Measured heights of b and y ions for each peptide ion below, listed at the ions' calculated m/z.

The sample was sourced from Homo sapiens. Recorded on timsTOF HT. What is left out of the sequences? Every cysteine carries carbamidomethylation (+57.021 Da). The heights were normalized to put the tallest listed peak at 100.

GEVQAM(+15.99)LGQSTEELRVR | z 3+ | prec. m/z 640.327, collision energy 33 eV
286.140  73 [b3+]
485.235  32 [b5+]
559.302  75 [y9++]
587.812  100 [y10++]
632.271  38 [b6+]
644.354  31 [y11++]
717.872  81 [y12++]
753.391  35 [y13++]
817.420  33 [y14++]
823.396  37 [b15++]
866.954  88 [y15++]

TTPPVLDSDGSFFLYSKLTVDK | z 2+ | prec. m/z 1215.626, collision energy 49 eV
496.277  41 [b5+]
575.340  42 [y5+]
609.361  76 [b6+]
724.388  41 [b7+]
811.420  34 [b8+]
926.447  24 [b9+]
953.530  100 [y8+]
1360.751  49 [y11+]

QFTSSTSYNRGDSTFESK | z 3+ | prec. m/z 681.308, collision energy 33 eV
234.145  13 [y2+]
276.134  17 [b2+]
363.187  8 [y3+]
377.182  7 [b3+]
407.185  5 [y7++]
464.214  2 [b4+]
510.256  9 [y4+]
513.746  3 [y9++]
551.246  8 [b5+]
570.768  24 [y10++]
611.304  4 [y5+]
615.281  5 [b11++]
652.294  5 [b6+]
652.299  13 [y11++]
672.794  2 [b12++]
695.815  65 [y12++]
698.336  8 [y6+]
716.310  3 [b13++]
739.326  2 [b7+]
746.339  65 [y13++]
766.834  2 [b14++]
789.855  100 [y14++]
813.362  4 [y7+]
833.371  73 [y15++]
840.368  3 [b15++]
870.384  6 [y8+]
883.895  43 [y16++]
904.890  4 [b16++]
948.406  2 [b17++]
957.429  21 [y17++]
1016.432  1 [b9+]
1026.485  3 [y9+]
1140.528  4 [y10+]
1172.533  2 [b10+]
1229.555  2 [b11+]
1303.591  2 [y11+]
1390.623  3 [y12+]
1491.671  2 [y13+]

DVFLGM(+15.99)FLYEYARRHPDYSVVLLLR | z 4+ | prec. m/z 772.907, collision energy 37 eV
215.103  51 [b2+]
362.171  53 [b3+]
401.287  100 [y3+]
475.255  71 [b4+]
514.371  34 [y4+]
532.277  49 [b5+]
587.845  55 [y10++]
613.440  54 [y5+]
656.375  56 [y11++]
679.312  28 [b6+]
712.508  63 [y6+]
734.425  82 [y12++]
799.540  49 [y7+]
826.380  81 [b7+]
929.526  76 [y15++]
939.464  29 [b8+]
957.970  29 [b15++]
962.603  84 [y8+]
994.047  71 [y16++]
1075.579  45 [y17++]
1077.630  33 [y9+]
1145.541  19 [b18++]
1174.683  40 [y10+]
1311.742  49 [y11+]

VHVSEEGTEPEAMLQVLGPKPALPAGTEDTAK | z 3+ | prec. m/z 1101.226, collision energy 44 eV
237.135  94 [b2+]
319.198  49 [y3+]
336.203  74 [b3+]
552.278  57 [b5+]
681.320  65 [b6+]
738.342  48 [b7+]
783.430  88 [y16++]
839.389  44 [b8+]
889.426  73 [y9+]
968.432  61 [b9+]
1167.622  100 [y23++]
1311.178  41 [y26++]
1375.699  42 [y27++]
1483.737  94 [y29++]
1533.271  70 [y30++]

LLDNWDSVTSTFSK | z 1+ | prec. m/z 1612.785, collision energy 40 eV
670.341  49 [y6+]
769.409  100 [y7+]
856.441  49 [y8+]
1044.500  41 [b9+]
1131.532  57 [b10+]
1386.617  42 [y12+]

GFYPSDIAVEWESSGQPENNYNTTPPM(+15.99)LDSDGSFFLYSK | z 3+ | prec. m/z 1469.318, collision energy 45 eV
667.272  40 [b6+]
851.393  62 [b8+]
860.400  100 [y15++]
950.462  54 [b9+]
961.448  40 [y17++]
1150.542  67 [y10+]
1327.092  49 [y23++]
1378.652  83 [y12+]